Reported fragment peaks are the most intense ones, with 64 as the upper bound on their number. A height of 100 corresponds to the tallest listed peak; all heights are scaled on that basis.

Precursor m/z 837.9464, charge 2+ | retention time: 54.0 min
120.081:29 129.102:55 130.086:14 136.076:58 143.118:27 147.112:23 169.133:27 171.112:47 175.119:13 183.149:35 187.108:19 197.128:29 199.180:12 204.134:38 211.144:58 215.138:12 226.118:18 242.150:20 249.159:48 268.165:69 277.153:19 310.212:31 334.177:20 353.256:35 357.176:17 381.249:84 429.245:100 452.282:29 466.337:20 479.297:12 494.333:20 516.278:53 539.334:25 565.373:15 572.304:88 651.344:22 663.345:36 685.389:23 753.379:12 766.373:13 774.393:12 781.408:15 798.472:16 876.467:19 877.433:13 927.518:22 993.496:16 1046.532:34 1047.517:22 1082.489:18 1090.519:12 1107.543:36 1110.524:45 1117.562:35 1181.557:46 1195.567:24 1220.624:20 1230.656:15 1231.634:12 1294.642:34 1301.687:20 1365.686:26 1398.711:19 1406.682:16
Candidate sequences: {"LPVALASM[Oxidation]NVFSPQGK": "firm, 99%"}
PTMs: oxidation on M8 | Precursor error: -1.7 ppm | Explained intensity: 54% | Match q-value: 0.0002 | Protein: Alpha-mannosidase (MAN2B1, A0A2B4SBE9) | Neutral mass: 1673.878 Da | Order not shown by the fragments: S7-V10, P13-Q14
Matched peaks:
120.081 29 imm F
129.102 55 y1-H2O
130.086 14 y1-NH3
136.076 58 ?
143.118 27 ?
147.112 23 y1
169.133 27 ?
171.112 47 ?
175.119 13 ?
183.149 35 a2
187.108 19 y2-NH3
197.128 29 ?
199.180 12 ?
204.134 38 y2
211.144 58 b2
215.138 12 ?
226.118 18 ?
242.150 20 ?
249.159 48 ?
268.165 69 PVA internal
277.153 19 ?
310.212 31 b3
334.177 20 VFS internal
353.256 35 a4
357.176 17 ?
381.249 84 b4
429.245 100 y4
452.282 29 ?
466.337 20 a5
479.297 12 ?
494.333 20 b5
516.278 53 y5
539.334 25 ?
565.373 15 b6
572.304 88 ?
651.344 22 ?
663.345 36 y6
685.389 23 ?
753.379 12 ?
766.373 13 ?
774.393 12 ?
781.408 15 y15++
798.472 16 ?
876.467 19 ?
877.433 13 ?
927.518 22 ?
993.496 16 ?
1046.532 34 y10-CH4SO
1047.517 22 ?
1082.489 18 ?
1090.519 12 ?
1107.543 36 ?
1110.524 45 y10
1117.562 35 y11-CH4SO
1181.557 46 y11
1195.567 24 ?
1220.624 20 ?
1230.656 15 ?
1231.634 12 ?
1294.642 34 y12
1301.687 20 y13-CH4SO
1365.686 26 y13
1398.711 19 ?
1406.682 16 ?

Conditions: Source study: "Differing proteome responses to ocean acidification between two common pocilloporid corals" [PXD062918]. The biological material was derived from Stylophora pistillata. The study asks how two pocilloporid corals, Stylophora pistillata and Pocillopora damicornis, adjust their proteomes to ocean acidification. Colonies were kept for about two months in seawater at control (~480 ppm), moderate (~940 ppm) or high (~2800 ppm) pCO2, and whole-body tissue was analysed by label-free quantitative proteomics with three or more replicates per species and treatment. Recorded for this sample: material: whole body tissue; treatment: seawater pCO2 ~940 ppm; time: 62 days; medium: seawater at 28 C; method: Q Exactive HF, label-free. Enzyme: trypsin. Fragmentation by HCD.